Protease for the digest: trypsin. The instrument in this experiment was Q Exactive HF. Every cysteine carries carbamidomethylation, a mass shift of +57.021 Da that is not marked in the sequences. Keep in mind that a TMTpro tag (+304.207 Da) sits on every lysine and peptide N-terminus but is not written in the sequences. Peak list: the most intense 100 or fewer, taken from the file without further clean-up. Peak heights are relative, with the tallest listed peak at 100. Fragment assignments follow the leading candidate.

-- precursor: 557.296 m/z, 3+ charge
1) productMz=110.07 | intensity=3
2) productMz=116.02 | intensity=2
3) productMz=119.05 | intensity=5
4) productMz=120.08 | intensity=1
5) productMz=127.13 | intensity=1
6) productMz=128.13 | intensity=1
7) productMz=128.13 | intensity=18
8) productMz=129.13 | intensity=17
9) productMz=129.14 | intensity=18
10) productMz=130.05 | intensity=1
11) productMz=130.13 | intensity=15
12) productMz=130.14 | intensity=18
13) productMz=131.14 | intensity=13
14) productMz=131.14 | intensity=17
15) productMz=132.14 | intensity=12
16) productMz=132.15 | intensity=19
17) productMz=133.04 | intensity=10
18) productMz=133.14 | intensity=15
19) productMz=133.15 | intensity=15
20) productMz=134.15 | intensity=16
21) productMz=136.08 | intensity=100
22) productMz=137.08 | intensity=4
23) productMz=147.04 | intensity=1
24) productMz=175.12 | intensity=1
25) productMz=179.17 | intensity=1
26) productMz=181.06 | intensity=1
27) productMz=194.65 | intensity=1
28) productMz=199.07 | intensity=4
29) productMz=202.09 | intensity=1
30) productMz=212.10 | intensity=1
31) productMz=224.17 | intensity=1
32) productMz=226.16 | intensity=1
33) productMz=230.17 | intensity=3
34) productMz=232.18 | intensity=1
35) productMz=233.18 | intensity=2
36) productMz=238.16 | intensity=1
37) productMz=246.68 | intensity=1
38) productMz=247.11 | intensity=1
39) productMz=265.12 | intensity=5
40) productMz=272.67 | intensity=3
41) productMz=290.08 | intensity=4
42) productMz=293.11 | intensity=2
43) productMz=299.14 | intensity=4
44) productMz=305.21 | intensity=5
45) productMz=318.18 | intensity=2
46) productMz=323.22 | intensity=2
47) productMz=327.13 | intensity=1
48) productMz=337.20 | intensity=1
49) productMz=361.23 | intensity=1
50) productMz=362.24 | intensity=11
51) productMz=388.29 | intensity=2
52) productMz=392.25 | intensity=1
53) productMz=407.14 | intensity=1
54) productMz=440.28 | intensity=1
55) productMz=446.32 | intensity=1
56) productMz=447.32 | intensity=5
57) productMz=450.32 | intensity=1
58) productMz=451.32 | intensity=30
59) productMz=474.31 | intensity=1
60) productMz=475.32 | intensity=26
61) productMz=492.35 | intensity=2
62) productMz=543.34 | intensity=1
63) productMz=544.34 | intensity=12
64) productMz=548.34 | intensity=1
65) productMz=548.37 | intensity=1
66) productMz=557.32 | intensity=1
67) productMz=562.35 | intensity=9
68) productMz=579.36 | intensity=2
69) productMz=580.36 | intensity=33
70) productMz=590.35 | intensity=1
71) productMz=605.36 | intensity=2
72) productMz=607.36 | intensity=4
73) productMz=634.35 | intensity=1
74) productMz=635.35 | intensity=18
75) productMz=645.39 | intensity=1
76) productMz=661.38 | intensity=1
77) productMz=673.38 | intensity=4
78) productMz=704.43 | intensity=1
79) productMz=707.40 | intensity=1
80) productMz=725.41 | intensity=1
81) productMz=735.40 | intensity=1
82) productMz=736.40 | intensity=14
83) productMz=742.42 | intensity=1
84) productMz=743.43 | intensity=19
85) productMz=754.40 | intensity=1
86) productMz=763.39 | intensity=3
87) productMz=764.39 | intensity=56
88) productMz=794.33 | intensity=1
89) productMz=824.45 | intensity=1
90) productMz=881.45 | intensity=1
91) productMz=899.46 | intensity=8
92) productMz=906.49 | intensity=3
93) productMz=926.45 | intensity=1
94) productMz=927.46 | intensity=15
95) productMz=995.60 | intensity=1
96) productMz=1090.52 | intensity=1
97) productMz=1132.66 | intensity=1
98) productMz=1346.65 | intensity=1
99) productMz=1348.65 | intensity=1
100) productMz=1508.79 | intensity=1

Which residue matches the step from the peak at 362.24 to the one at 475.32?
Observed 113.08, residue mass 113.08, matched to leucine or isoleucine (L/I).

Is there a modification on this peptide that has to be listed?
Modifications to report: none.

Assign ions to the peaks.
451.32 y1, 226.16 y1++, 580.36 y2, 743.43 y3, 906.49 y4, 362.24 b1, 475.32 b2, 635.35 b3, 764.39 b4, 927.46 b5, 1090.52 b6, 562.35 y2-H2O, 725.41 y3-H2O, 447.32 a2, 607.36 a3, 736.40 a4, 899.46 a5, 265.12 EY-CO internal, 290.08 CE internal, 293.11 EY internal, 299.14 YY-CO internal, 327.13 YY internal, 133.04 imm. C(cam), 136.08 imm. Y, 305.21 intact tag, 127.13 tag reporter, 128.13 tag reporter, 128.13 tag reporter, 129.13 tag reporter, 129.14 tag reporter, 130.13 tag reporter, 130.14 tag reporter, 131.14 tag reporter, 131.14 tag reporter, 132.14 tag reporter, 132.15 tag reporter, 133.14 tag reporter, 133.15 tag reporter, 134.15 tag reporter, 137.08 imm. Y 13C

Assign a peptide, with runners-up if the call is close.
GICEYYEK
Confidence: high

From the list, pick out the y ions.
y1, y2, y3 and y4.